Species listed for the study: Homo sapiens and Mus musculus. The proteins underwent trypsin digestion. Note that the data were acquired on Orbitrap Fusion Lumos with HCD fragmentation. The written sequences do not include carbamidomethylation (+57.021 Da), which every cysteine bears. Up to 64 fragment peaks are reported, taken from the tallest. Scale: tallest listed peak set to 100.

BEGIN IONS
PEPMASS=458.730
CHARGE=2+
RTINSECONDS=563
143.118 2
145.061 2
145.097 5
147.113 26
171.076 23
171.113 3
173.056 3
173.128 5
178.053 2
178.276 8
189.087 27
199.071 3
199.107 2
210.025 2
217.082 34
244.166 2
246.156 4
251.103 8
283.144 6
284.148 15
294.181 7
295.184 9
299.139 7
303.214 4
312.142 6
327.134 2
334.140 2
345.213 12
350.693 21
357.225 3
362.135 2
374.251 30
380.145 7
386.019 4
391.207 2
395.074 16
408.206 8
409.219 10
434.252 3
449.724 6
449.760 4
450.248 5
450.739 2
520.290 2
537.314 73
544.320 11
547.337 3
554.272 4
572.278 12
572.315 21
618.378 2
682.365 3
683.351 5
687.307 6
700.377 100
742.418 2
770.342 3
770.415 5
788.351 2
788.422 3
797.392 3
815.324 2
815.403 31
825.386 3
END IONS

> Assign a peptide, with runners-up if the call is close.
TDYYARK
P(correct): 0.99

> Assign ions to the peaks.
* 147.11 = y1
* 189.09 = a2
* 199.07 = b2-H2O
* 217.08 = b2
* 299.14 = int(YY-CO)
* 303.21 = y2
* 327.13 = int(YY)
* 350.69 = y5^2
* 357.23 = y3-NH3
* 362.14 = b3-H2O
* 374.25 = y3
* 380.15 = b3
* 391.21 = int(YAR)
* 408.21 = y6^2
* 449.72 = precursor-H2O^2
* 520.29 = y4-NH3
* 537.31 = y4
* 554.27 = int(YYAR)
* 683.35 = y5-NH3
* 700.38 = y5
* 770.34 = b6
* 797.39 = y6-H2O
* 815.40 = y6

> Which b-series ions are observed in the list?
b2, b3 and b6.

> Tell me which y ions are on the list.
y1, y2, y3, y4, y5 and y6.

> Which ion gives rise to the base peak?
The signal at m/z 700.377 is annotated y5: the last 5 residues (YYARK), charge 1+.